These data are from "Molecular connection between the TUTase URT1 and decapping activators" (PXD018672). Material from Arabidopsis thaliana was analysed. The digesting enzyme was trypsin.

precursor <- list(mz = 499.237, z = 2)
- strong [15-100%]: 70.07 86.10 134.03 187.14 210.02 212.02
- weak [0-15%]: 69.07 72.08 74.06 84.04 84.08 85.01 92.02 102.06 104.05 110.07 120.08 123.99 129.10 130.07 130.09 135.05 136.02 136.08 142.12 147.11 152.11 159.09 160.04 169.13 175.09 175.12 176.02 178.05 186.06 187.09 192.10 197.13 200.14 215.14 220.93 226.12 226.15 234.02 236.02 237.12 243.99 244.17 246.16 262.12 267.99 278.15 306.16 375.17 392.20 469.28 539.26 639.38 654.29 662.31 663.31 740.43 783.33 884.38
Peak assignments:
| m/z | ion |
|---|---|
| 147.11 | y1 +K |
| 278.15 | y2 +M |
| 392.20 | y3 +N |
| 539.26 | y4 +F |
| 654.29 | y5 +D |
| 783.33 | y6 +E |
| 884.38 | y7 +T |
| 215.14 | b2 +IT |
| 129.10 | y1-H2O |
| 130.09 | y1-NH3 |
| 375.17 | y3-NH3 |
| 197.13 | b2-H2O |
| 187.14 | a2 |
| 74.06 | immonium T |
| 84.04 | immonium E-H2O |
| 84.08 | immonium K-NH3 |
| 86.10 | immonium L/I |
| 102.06 | immonium E |
| 104.05 | immonium M |
| 120.08 | immonium F |
Top hit: ITEDFNMK (99%)
Calculated mass: 996.4586 Da
Intensity explained: 44%
Cleavages seen: 7 of 7
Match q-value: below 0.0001
Protein's organism: Arabidopsis thaliana
Residues whose order the peaks leave open: none